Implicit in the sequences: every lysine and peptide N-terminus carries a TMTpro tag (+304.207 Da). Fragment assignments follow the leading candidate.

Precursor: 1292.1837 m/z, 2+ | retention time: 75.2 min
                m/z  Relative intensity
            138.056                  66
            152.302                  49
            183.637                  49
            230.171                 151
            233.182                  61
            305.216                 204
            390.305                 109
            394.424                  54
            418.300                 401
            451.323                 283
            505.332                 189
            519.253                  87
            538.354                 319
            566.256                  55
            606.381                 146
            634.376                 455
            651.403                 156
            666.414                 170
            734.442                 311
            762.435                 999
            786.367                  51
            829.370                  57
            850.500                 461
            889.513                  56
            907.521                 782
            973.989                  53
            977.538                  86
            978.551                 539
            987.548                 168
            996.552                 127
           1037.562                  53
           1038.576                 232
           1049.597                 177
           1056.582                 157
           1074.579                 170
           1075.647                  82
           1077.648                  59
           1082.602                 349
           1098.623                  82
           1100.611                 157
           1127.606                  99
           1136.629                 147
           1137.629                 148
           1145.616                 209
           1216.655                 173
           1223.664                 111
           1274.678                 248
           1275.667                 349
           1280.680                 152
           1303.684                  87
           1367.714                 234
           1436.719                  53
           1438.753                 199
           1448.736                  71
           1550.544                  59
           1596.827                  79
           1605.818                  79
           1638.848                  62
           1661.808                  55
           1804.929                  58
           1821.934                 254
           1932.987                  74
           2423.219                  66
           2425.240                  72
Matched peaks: 305.216 cleaved tag, 390.305 a(1)+, 418.300 b(1)+, 451.323 y(1)+, 505.332 b(2)+, 538.354 y(2)+, 606.381 a(3)+, 634.376 b(3)+, 666.414 y(3)+, 734.442 a(4)+, 762.435 b(4)+, 850.500 y(5)+, 889.513 y(6)-H2O+, 907.521 y(6)+, 978.551 y(7)+, 987.548 b(6)+, 1049.597 y(8)+, 1074.579 b(7)+, 1127.606 b(8)-H2O+, 1136.629 y(9)+, 1137.629 y(9)+ 13C, 1145.616 b(8)+, 1216.655 b(9)+, 1223.664 y(10)+, 1280.680 y(11)+, 1303.684 b(10)+, 1367.714 y(12)+, 1438.753 y(13)+, 1596.827 y(15)+, 1605.818 b(14)+, 1821.934 y(17)+
Candidate peptides:
1) LSEQPQSAASGSSAAGPSQSK (near certain)
PTMs: only the fixed ones
Error: +3.7 ppm
Taxon: Mus musculus
Residues whose order the peaks leave open: P5-Q6, P17-S18

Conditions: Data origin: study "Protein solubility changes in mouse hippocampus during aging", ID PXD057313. The sample was sourced from Mus musculus. Conditions of this sample: run type: fraction series; material: hippocampus; fraction: 40. Enzyme: trypsin. Measured on Orbitrap Exploris 480 (HCD).